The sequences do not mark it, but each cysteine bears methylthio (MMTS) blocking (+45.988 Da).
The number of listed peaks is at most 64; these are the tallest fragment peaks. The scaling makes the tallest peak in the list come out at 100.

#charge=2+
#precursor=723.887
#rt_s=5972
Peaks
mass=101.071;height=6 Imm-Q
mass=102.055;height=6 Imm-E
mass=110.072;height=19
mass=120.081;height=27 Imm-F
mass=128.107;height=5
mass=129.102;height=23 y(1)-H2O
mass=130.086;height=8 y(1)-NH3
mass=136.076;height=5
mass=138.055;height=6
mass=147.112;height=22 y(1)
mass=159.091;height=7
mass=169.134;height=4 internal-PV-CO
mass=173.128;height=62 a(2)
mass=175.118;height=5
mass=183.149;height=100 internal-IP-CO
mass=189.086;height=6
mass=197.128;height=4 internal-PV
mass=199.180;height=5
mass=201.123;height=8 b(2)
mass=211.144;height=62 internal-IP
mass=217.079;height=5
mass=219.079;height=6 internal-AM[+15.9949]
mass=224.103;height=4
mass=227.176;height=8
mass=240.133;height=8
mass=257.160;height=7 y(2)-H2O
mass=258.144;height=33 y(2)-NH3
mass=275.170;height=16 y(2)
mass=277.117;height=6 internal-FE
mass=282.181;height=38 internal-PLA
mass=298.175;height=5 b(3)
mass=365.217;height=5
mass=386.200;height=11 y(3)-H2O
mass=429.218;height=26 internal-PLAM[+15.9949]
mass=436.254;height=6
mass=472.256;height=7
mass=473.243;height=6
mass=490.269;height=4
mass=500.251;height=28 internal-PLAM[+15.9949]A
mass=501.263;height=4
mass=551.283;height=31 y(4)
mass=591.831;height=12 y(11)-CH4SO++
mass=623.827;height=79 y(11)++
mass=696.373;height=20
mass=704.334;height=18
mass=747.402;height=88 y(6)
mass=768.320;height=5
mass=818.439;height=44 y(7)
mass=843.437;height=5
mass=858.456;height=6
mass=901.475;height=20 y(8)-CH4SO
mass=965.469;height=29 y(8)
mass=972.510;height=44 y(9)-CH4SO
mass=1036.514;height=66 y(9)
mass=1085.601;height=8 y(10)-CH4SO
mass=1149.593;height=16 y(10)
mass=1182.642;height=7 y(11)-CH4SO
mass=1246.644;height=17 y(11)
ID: SIPLAM[+15.9949]APVFEQK
Est. probability: 99%
Modified residues: oxidation on M6 | Molecular formula: C66H107N15O19S | Matched intensity: 85% | Bonds covered: 9 of 12 | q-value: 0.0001 | Species: Homo sapiens | Order not fixed by the main ion series: S1-I2, P8-V9, F10-E11

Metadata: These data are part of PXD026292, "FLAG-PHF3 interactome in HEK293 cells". In terms of species, the sample is from Homo sapiens. Recorded for this sample: strain: HEK293T; material: cells (anti-FLAG immunoprecipitate); treatment: empty vector control; time: 48 h after transfection; extract: glycine eluate, trypsin digest. Digestion of the proteins employed trypsin. Data were collected with HCD fragmentation on Q Exactive.